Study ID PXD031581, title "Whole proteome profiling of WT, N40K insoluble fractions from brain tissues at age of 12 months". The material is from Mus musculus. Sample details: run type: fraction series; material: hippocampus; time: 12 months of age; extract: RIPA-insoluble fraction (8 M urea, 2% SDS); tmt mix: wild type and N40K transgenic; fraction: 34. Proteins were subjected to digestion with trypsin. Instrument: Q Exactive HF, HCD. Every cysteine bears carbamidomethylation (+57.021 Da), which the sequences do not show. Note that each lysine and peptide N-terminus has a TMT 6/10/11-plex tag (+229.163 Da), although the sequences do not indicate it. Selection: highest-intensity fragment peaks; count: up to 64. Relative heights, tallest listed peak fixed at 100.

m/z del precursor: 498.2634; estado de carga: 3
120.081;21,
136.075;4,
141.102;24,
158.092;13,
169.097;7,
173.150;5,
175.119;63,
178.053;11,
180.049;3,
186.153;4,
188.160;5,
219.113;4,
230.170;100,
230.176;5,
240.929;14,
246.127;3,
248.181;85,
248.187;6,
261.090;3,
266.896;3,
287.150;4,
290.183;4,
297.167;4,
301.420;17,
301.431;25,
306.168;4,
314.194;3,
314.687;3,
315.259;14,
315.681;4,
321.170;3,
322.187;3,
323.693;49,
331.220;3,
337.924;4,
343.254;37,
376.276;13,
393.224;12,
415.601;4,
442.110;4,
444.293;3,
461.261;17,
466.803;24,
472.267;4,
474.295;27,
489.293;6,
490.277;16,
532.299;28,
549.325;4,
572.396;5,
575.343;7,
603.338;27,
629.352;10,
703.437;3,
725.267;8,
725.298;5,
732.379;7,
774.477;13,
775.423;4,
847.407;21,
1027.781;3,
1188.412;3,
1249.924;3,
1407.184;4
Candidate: LMEEDPAFRR - 99%
Theoretical neutral mass: 1491.7707 Da | Bonds covered: 8 of 9 | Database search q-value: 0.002 | Protein's organism: Mus musculus | Observed mass: 1491.768 Da | Residues whose order the peaks leave open: A7-F8
Peak labels:
m/z 120.081: immonium F
m/z 141.102: int PA-CO
m/z 158.092: y1-NH3
m/z 169.097: int PA
m/z 175.119: y1
m/z 219.113: int AF
m/z 230.170: tag ion
m/z 261.090: int ME
m/z 314.194: y2-NH3
m/z 315.259: a1
m/z 323.693: y5²⁺
m/z 331.220: y2
m/z 343.254: b1
m/z 461.261: y3-NH3
m/z 472.267: int PAFR
m/z 474.295: b2
m/z 532.299: y4-NH3
m/z 549.325: y4
m/z 575.343: a3
m/z 603.338: b3
m/z 629.352: y5-NH3
m/z 732.379: b4
m/z 847.407: b5